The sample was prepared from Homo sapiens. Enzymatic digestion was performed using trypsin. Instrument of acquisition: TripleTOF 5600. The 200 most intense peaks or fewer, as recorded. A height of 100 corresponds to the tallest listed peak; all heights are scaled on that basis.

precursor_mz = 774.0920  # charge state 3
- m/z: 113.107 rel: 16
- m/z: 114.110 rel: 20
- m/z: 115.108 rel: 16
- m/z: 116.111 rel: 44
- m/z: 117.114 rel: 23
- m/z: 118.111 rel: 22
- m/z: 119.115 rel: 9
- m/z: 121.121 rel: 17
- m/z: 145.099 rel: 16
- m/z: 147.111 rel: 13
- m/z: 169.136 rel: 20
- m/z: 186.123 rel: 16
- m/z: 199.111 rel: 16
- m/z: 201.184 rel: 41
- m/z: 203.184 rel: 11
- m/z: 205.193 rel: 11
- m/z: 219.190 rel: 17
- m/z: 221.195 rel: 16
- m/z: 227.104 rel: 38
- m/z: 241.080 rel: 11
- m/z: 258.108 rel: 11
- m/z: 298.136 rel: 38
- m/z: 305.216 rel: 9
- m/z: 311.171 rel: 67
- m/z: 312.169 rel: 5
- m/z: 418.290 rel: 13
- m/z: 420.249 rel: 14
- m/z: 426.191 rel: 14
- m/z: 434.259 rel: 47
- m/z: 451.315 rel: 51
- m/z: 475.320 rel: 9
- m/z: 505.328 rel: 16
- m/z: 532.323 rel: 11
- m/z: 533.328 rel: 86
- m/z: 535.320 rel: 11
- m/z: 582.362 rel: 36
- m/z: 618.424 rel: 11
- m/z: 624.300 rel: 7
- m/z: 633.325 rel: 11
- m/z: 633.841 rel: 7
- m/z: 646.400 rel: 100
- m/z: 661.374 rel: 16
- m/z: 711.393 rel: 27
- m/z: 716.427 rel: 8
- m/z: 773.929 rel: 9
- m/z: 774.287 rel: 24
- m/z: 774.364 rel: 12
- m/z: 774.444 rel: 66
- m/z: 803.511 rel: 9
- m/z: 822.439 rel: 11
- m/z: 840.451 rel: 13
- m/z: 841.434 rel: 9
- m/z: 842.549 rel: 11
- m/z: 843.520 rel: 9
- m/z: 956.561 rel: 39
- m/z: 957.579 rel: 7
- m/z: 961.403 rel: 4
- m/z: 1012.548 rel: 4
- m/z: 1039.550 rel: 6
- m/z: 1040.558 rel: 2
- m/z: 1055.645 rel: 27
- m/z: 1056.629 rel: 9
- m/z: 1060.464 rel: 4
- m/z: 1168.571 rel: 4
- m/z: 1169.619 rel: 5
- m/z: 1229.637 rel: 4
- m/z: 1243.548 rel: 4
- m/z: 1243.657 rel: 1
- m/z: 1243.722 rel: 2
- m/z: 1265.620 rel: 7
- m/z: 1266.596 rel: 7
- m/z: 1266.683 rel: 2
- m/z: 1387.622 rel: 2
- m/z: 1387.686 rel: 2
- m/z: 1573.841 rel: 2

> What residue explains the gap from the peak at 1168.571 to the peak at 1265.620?
The residue matching the gap of 97.049 is proline (P), residue mass 97.053.

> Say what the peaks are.
  451.315 y1
  582.362 y2
  711.393 y3
  840.451 y4
  1039.550 y6
  1168.571 y7
  1265.620 y8
  633.325 y8++
  434.259 b1
  533.328 b2
  646.400 b3
  842.549 b5
  956.561 b6
  1055.645 b7
  822.439 y4-H2O
  505.328 a2
  618.424 a3
  227.104 int. PE
  258.108 int. QE
  311.171 int. PVN
  305.216 tag ion
  113.107 reporter ion
  114.110 reporter ion
  115.108 reporter ion
  116.111 reporter ion
  117.114 reporter ion
  118.111 reporter ion
  119.115 reporter ion
  121.121 reporter ion
  1040.558 y6 M+1

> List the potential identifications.
(itraq8)-EVIPVNVPEAQEEMK(itraq8)
P(correct): 0.99

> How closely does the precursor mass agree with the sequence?
Calculated m/z 774.0941 implies an error of -2.8 ppm.

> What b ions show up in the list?
b1, b2, b3, b5, b6 and b7.

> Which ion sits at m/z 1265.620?
The peak at m/z 1265.620 comes from y8, that is, the last 8 residues (PEAQEEMK), charge 1+.